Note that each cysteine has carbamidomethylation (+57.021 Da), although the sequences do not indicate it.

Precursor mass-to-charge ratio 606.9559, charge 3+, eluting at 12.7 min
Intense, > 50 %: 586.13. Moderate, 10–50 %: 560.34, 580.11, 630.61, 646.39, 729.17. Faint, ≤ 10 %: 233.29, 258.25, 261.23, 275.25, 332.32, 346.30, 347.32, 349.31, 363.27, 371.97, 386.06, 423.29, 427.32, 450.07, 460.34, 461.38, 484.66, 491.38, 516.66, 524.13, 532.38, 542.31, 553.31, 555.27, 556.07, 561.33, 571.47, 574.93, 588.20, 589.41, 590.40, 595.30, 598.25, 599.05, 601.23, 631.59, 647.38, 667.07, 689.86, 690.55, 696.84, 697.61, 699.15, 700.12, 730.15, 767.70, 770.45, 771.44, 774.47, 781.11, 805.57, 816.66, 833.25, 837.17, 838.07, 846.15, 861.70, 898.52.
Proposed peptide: PGMHHPIQM[Oxidation]KPADSEK
Reliability: 99%
Alternatives: none
Modified residues: oxidation on M9
Molecular formula: C77H123N23O24S2
Theoretical neutral mass: 1817.8553 Da
Matched intensity: 26%
Bonds covered: 7 of 15
Neutral mass: 1817.846 Da
Peptide ends: one end was not made by the enzyme
Order not fixed by the main ion series: P1-H4, P6-I7, P11-D13, S14-K16
Fragment ions: y11(2+) 630.61, b13(2+) 729.17, y6 646.39, b5 560.34, y12(2+) 699.15, y3 363.27, y6 iso1 647.38, b5 iso1 561.33, b7 770.45, b4 423.29, b8 898.52, b5-H2O 542.31, b7 iso1 771.44, y7 774.47

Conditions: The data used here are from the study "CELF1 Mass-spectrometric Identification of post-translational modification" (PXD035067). The biological material was derived from Homo sapiens. GFP-trap immunoprecipitation of GFP-CELF1, SDS-PAGE gel excision (50-120 kDa), trypsin or chymotrypsin digestion; nano-LC C18 45 min gradient, Orbitrap Fusion Lumos DDA top 30, CID ion trap MS/MS; Mascot search with phospho and GlyGly modifications. Conditions of this sample: strain: MCF-10A; material: cells, GFP-CELF1 immunoprecipitate gel band; genotype: overexpression of GFP-tagged wild-type CELF1; extract: trypsin digest. The enzyme used for digestion was trypsin. Fragment spectra were generated by CID and measured on Orbitrap Fusion Lumos. Expect fragment mass errors of up to 0.5 m/z.